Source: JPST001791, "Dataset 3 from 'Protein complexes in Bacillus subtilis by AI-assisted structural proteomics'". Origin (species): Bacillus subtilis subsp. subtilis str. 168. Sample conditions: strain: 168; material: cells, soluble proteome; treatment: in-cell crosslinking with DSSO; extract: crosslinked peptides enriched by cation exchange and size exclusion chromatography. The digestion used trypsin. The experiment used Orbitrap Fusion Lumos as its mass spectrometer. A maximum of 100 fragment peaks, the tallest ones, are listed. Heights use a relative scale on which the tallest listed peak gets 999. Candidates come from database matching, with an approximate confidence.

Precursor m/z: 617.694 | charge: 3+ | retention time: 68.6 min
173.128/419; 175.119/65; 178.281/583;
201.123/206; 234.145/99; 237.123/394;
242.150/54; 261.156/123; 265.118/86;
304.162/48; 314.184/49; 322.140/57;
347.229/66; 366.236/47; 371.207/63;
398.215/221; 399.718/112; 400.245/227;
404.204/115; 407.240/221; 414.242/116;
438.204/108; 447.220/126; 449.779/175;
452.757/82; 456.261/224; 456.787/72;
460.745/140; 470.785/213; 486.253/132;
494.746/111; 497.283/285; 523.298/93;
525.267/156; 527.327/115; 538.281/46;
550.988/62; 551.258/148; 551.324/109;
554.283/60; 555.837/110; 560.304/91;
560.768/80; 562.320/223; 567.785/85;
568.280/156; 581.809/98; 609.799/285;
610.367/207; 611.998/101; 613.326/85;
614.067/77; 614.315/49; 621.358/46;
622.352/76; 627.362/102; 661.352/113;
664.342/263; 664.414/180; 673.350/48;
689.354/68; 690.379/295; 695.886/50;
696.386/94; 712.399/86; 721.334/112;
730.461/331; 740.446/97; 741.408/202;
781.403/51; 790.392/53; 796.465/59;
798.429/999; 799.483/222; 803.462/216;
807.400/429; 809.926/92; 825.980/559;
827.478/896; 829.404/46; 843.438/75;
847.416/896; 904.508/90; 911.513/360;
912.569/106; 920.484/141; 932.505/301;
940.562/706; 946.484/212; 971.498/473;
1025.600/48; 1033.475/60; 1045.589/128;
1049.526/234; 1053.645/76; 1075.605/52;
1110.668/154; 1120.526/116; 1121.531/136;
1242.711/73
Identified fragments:
mz,ion
173.128,a2
201.123,b2
261.156,y2
371.207,y6++
398.215,y3
399.718,y7++
414.242,b7++
456.261,y8++
470.785,b8++
497.283,y4
527.327,b9++
550.988,y14+++
551.324,y14+++ 13C
555.837,b10++
610.367,y5
621.358,b11++
627.362,internal PRPIY
664.414,b6
740.446,internal PRPIYI
741.408,y6
781.403,y7-NH3
798.429,y7
799.483,a7
825.980,y14++
827.478,b7
911.513,y8
912.569,a8
940.562,b8
1053.645,b9
1110.668,b10
Rank 1: SLPRPIYILGMIVHNK (prob. 99%)
PTMs: none
Formula: C86H143N23O20S
Share of listed intensity explained: 41%
Backbone bonds with an ion: 10 of 15
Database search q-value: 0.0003